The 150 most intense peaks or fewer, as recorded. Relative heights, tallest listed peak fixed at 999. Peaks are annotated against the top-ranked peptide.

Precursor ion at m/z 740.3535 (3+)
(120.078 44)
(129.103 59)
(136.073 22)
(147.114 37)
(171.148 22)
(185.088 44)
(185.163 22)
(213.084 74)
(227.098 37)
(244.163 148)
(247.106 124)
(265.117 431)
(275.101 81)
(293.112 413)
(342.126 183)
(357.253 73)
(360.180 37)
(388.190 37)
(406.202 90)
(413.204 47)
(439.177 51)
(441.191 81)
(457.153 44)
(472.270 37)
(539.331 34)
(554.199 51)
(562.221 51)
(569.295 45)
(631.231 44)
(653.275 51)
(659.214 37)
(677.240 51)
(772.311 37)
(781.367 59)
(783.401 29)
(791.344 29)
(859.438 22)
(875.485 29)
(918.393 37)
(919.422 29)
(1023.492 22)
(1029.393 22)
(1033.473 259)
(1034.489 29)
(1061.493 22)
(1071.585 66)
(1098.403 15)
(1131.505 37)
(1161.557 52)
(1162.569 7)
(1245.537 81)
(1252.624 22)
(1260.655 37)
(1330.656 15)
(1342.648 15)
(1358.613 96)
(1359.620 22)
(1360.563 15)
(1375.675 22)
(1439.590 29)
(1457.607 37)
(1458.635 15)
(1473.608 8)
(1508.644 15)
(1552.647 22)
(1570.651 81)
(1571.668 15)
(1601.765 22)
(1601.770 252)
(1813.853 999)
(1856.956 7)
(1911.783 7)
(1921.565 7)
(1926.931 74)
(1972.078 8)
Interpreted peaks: 147.11 [y1 +K], 244.16 [y2 +P], 357.25 [y3 +I], 472.27 [y4 +D], 1033.47 [y9], 1161.56 [y10 +K], 1260.66 [y11 +V], 1375.68 [y12 +D], 1601.77 [y14 +PE], 1813.85 [y16 +PD], 1926.93 [y17 +I], 293.11 [b2 +EY], 406.20 [b3 +I], 129.10 [y1-H2O], 569.30 [y5-H2O], 919.42 [y8-NH3], 275.10 [b2-H2O], 388.19 [b3-H2O], 265.12 [a2], 457.15 [DPED internal], 653.28 [PDPEDV internal], 677.24 [PEGYDD internal], 136.07 [imm. Y], 1162.57 [y10 isotope]
Call: EYIPDPEDVKPEGYDDIPK
How sure: 0.99
Also possible: none close
Theoretical neutral mass: 2218.0318 Da
Explained intensity: 63%
Bond coverage: 11 of 18
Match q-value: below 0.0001
Precursor neutral mass: 2218.039 Da
Order not shown by the fragments: E1-Y2, P4-D5, P6-E7, P11-D15

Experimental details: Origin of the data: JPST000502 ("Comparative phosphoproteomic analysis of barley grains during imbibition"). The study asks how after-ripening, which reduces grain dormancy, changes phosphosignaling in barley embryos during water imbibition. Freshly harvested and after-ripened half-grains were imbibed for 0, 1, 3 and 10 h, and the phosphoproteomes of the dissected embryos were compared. enzyme=trypsin. Spectra from TripleTOF 5600.